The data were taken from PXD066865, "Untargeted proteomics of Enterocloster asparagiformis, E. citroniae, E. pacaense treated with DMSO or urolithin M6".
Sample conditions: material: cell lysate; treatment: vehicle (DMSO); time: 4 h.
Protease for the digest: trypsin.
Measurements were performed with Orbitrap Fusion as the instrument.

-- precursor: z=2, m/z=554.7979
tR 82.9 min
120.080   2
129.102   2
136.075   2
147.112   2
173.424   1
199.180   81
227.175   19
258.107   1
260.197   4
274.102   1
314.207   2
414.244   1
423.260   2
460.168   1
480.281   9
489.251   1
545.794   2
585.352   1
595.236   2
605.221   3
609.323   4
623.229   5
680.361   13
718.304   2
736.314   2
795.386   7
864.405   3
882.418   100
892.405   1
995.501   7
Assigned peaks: 129.10 (y1-H2O), 136.08 (immonium Y), 147.11 (y1), 199.18 (a2), 227.18 (b2), 258.11 (int AEG), 260.20 (y2), 274.10 (int SDA), 314.21 (b3), 423.26 (y3), 480.28 (y4), 489.25 (y9-H2O^2+), 545.79 (precursor-H2O^2+), 609.32 (y5), 680.36 (y6), 795.39 (y7), 864.41 (y8-H2O), 882.42 (y8), 995.50 (y9)
Leading candidate: LISDAEGYLK [99%]
Modifications: none
Molecular formula: C50H81N11O17
Calculated mass: 1107.5812 Da
Mass error: +0.1 ppm
Bond coverage: 9 of 9
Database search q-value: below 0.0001
Precursor neutral mass: 1107.581 Da
Order not fixed by the main ion series: none